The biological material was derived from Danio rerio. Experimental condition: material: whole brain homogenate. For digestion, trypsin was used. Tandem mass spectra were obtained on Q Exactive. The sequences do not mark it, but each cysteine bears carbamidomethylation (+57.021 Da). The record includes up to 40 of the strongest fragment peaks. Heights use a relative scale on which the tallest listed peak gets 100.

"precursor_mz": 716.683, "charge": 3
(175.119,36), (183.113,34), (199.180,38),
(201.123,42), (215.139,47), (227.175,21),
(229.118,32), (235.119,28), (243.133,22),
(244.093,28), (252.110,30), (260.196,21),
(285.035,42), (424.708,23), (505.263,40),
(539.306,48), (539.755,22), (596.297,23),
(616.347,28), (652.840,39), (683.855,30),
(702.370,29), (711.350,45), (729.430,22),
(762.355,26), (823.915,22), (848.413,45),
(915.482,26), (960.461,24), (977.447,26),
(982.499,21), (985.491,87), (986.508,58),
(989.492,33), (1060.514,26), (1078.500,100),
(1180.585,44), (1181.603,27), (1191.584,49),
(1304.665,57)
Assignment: LDGSEDQVLITEHGDLGHGR
How sure: 0.99
Other candidates: none close
PTMs: none; Formula: C89H142N28O34; Monoisotopic mass: 2147.0243 Da; Protein: F-actin-capping protein subunit alpha (capza1a, Q7ZUR4); Position in protein: 67-86; Measured neutral mass: 2147.027 Da
Ion assignments: y1 = 175.119, int(LI-CO) = 199.180, a2 = 201.123, int(IT) = 215.139, int(LI) = 227.175, b2 = 229.118, int(DQ) = 244.093, int(GHG) = 252.110, y8++ = 424.708, y5 = 539.306, y10++ = 539.755, y11++ = 596.297, y12++ = 652.840, y13++ = 702.370, y7 = 711.350, y15++ = 823.915, y8 = 848.413, y18++ = 960.461, y9 = 977.447, y10 = 1078.500, y11 = 1191.584, y12 = 1304.665